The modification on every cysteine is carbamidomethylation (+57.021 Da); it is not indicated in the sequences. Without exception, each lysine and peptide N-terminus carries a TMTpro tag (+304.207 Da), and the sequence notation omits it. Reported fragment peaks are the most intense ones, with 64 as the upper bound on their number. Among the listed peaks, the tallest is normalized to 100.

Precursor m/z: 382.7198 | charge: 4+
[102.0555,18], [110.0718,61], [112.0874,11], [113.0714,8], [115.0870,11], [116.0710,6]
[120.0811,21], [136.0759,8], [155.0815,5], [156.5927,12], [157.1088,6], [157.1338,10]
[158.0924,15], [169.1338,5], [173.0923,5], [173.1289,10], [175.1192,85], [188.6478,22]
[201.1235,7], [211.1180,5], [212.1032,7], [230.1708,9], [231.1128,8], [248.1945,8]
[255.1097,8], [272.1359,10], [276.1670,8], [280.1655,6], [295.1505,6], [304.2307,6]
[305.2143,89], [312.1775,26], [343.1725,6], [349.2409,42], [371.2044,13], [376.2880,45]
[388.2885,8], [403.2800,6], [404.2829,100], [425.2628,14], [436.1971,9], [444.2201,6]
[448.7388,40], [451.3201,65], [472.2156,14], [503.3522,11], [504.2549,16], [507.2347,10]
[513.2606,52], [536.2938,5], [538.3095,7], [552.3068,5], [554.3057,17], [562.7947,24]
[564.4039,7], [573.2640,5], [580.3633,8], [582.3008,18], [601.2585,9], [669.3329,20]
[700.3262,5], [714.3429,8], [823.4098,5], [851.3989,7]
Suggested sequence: VVEARDELHR (high, 99%)
PTMs: only the fixed ones; Error: +0.7 ppm; Share of listed intensity explained: 63%; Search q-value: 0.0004; Neutral mass: 1526.850 Da
Matched peaks:
ion	m/z
immonium E	102.06
immonium H	110.07
immonium R-NH3	112.09
y2++	156.59
y1-H2O+	157.11
y1-NH3+	158.09
y1+	175.12
int RD	272.14
y2-NH3+	295.15
intact tag	305.21
y2+	312.18
int ARD	343.17
a1+	376.29
b1+	404.28
y3+	425.26
y7++	448.74
int EARD	472.22
b2+	503.35
y8-H2O++	504.25
y8++	513.26
y4-H2O+	536.29
b7++	552.31
y4+	554.31
y9++	562.79
y5+	669.33

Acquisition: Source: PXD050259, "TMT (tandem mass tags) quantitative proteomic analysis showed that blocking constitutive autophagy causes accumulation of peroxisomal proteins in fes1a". The material is from Arabidopsis thaliana. Enzyme: trypsin. The measurements used Q Exactive HF as the mass spectrometer and HCD for fragmentation.